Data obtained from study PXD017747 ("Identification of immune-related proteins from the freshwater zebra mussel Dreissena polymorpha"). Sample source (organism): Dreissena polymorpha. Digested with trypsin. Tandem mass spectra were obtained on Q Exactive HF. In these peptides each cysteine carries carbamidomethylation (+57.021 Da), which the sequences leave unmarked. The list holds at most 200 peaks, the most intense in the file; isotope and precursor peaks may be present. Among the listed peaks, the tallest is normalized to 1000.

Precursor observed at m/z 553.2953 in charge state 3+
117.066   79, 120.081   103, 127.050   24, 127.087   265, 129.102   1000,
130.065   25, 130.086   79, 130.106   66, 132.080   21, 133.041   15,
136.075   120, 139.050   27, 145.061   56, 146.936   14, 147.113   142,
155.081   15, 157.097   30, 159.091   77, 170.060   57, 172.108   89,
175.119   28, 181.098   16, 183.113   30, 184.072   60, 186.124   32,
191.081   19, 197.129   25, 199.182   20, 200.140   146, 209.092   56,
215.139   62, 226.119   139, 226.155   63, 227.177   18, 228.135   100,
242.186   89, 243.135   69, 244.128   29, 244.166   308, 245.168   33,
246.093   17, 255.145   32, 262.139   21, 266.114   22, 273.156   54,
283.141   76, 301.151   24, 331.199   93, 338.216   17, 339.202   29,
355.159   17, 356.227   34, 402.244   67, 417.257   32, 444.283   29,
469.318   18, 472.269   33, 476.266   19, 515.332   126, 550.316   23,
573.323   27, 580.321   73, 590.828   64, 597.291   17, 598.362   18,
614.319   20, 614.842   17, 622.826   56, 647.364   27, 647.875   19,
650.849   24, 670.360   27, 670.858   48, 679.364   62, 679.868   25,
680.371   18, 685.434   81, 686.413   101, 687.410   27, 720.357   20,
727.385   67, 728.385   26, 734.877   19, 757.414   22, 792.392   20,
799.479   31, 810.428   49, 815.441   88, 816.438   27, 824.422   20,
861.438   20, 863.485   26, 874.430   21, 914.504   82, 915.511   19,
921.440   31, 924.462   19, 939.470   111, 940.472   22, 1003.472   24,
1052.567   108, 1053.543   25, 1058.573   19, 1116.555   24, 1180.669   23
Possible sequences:
1. GSGVLKIEM[Oxidation]FYNRK (prob. 99%)
Formula: C74H120N20O21S
Precursor error: -1.0 ppm
Share of listed intensity explained: 46%
Measured neutral mass: 1656.864 Da
Stretches of unproven order: G1-S2, G3-V4, N12-R13
Explained peaks:
| m/z | ion |
|---|---|
| 117.07 | a2 |
| 120.08 | F immonium |
| 127.05 | b2-H2O |
| 129.10 | y1-H2O |
| 130.09 | y1-NH3 |
| 130.11 | y1-H2O isotope |
| 136.08 | Y immonium |
| 145.06 | b2 |
| 147.11 | y1 |
| 184.07 | b3-H2O |
| 226.12 | int SGV-H2O |
| 244.13 | int SGV |
| 273.16 | a4 |
| 283.14 | b4-H2O |
| 301.15 | b4 |
| 417.26 | y3 |
| 580.32 | y4 |
| 590.83 | y9-CH4SO^2+ |
| 614.32 | y9-NH3^2+ |
| 622.83 | y9^2+ |
| 670.36 | y10-H2O^2+ |
| 670.86 | y10-NH3^2+ |
| 679.36 | y10^2+ |
| 679.87 | y10^2+ isotope |
| 680.37 | y10^2+ 2nd isotope |
| 727.39 | y5 |
| 728.39 | y5 isotope |
| 757.41 | y12^2+ |
| 810.43 | y6-CH4SO |
| 874.43 | y6 |
| 939.47 | y7-CH4SO |
| 940.47 | y7-CH4SO isotope |
| 1003.47 | y7 |
| 1116.56 | y8 |